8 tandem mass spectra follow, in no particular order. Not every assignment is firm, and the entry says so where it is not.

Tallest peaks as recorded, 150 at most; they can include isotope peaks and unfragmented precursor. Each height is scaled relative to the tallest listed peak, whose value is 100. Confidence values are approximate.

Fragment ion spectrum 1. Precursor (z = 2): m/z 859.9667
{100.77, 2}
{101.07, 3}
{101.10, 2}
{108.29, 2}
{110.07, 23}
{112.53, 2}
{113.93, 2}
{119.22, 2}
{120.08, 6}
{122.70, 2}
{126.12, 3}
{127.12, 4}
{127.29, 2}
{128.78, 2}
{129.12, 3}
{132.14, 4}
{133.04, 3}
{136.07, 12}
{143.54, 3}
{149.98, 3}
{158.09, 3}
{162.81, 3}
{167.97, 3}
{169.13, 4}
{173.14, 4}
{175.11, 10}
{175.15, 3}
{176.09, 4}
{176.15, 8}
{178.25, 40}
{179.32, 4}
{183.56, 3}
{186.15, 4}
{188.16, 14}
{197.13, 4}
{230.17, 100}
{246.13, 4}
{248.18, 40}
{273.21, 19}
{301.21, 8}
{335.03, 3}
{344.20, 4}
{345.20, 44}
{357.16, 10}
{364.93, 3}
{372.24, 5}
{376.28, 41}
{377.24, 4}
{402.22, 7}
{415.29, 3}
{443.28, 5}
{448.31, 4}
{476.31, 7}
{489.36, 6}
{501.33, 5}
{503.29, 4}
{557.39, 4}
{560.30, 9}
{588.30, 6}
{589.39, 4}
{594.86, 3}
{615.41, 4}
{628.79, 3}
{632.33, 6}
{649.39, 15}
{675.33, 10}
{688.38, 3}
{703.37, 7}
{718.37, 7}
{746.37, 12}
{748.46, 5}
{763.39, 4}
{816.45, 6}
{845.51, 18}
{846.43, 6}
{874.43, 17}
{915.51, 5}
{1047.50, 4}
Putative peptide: not identified

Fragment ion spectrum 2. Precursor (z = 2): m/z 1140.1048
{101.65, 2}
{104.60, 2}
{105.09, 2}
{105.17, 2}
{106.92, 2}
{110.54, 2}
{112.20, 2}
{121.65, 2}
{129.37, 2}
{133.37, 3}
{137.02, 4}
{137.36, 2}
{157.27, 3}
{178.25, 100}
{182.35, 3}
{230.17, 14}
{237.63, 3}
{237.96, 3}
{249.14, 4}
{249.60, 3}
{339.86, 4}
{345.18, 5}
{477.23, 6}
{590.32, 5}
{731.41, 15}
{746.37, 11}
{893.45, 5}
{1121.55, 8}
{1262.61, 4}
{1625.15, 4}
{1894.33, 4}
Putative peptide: [TMT6plex]-DC[Carbamidomethyl]LQFIDQLSVPEEK[TMT6plex]
Estimated confidence: 0.75
Alternatives: nothing close
Identified fragments: tag ion = 230.17, a2+ = 477.23, a3+ = 590.32, y4+ = 731.41, b4+ = 746.37, b5+ = 893.45, b7+ = 1121.55

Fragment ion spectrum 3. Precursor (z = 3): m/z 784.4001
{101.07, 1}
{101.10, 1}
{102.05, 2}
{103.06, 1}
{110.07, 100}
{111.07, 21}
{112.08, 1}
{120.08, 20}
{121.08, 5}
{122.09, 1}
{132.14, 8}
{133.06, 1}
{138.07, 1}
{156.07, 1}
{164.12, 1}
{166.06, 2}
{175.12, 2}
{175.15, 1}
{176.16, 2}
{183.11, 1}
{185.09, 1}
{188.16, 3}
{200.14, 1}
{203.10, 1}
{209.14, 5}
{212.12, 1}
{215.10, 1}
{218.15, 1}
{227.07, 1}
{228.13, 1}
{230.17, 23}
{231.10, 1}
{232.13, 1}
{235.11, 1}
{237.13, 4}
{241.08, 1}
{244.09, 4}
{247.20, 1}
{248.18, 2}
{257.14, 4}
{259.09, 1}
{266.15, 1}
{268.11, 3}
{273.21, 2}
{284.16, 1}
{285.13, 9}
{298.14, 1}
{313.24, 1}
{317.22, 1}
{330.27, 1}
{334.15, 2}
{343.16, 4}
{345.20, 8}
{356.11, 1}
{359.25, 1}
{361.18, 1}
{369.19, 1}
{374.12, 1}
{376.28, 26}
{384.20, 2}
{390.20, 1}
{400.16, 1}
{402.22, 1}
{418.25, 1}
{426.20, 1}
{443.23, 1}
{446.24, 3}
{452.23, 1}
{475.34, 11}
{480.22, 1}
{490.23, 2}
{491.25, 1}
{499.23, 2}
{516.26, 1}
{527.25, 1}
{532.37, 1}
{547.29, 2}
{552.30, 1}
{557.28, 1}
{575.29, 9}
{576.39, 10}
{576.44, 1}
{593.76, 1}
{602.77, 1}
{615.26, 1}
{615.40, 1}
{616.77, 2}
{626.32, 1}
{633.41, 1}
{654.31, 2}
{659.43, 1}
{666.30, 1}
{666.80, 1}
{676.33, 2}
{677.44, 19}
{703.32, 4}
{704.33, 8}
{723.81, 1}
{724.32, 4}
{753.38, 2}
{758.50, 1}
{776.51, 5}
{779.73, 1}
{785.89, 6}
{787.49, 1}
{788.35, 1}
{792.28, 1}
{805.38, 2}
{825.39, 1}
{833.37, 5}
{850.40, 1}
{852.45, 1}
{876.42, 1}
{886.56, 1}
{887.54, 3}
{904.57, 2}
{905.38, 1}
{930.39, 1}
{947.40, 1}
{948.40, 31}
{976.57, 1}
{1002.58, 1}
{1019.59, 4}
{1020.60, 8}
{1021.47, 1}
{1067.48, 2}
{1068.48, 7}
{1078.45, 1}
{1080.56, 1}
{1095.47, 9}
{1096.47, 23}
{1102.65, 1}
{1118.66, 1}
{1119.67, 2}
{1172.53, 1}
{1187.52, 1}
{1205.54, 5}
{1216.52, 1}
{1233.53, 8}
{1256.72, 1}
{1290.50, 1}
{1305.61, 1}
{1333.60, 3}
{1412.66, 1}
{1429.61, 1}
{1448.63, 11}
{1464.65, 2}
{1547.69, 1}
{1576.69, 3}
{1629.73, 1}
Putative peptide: no reliable match

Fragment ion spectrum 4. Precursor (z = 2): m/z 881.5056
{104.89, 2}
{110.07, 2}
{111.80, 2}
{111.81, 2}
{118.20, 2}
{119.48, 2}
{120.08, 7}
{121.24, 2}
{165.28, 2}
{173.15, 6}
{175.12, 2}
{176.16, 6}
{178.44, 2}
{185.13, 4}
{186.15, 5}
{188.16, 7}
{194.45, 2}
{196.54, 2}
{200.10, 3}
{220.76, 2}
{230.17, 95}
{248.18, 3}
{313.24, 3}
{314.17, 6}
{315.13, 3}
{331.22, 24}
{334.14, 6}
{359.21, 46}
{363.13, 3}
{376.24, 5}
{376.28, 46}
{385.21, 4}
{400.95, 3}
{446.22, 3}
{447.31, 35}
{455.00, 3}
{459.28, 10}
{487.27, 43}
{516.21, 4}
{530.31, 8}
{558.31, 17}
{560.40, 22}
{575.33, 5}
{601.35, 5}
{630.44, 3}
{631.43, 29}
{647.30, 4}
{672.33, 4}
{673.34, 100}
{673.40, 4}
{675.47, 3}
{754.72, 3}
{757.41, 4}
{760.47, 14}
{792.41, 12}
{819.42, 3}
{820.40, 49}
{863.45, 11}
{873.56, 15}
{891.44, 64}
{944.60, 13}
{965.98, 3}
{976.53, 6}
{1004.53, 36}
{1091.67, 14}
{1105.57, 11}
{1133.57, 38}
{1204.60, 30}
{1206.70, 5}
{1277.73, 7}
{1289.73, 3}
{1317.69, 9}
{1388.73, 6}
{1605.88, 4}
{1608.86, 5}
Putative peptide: unassigned

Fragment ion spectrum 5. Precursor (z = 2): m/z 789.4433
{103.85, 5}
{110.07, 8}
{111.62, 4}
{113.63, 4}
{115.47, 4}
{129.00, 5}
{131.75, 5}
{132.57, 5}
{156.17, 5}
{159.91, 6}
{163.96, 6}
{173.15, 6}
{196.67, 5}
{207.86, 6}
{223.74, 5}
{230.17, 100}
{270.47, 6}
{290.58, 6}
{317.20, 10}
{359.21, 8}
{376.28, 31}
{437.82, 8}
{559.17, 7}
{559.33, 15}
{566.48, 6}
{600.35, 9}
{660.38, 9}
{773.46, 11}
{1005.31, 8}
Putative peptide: not identified

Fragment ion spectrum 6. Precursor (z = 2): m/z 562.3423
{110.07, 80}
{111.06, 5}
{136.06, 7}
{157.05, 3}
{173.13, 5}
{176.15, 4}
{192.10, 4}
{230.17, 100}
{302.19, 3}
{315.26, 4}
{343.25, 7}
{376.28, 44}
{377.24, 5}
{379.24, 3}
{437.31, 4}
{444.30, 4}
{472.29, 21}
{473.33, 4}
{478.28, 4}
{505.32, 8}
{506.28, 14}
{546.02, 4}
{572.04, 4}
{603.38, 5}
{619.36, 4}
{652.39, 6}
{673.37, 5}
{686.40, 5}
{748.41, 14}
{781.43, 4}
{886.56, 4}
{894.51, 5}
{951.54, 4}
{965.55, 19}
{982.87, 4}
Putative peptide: unknown

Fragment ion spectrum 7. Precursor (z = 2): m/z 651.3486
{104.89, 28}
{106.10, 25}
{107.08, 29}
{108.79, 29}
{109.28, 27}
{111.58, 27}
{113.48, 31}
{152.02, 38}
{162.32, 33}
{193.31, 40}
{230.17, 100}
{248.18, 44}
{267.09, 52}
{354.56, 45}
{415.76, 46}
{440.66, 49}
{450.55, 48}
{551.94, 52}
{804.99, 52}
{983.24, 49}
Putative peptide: no reliable match

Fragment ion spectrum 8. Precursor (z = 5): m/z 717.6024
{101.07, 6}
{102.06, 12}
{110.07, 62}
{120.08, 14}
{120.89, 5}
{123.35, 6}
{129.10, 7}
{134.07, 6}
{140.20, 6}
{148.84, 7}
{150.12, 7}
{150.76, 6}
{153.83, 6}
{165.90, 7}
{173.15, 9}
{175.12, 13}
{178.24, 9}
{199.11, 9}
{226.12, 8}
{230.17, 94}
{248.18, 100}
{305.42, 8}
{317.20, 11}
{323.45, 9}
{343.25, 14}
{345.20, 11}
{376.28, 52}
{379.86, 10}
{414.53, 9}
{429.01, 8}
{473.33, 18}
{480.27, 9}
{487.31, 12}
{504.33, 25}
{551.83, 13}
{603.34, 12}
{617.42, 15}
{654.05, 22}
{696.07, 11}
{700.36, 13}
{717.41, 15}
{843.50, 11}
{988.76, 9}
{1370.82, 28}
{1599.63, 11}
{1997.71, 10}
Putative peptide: unknown

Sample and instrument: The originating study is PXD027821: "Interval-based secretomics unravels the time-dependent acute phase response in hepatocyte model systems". The origin of the sample is Homo sapiens. For digestion, trypsin was used. Instrument for these spectra: Q Exactive.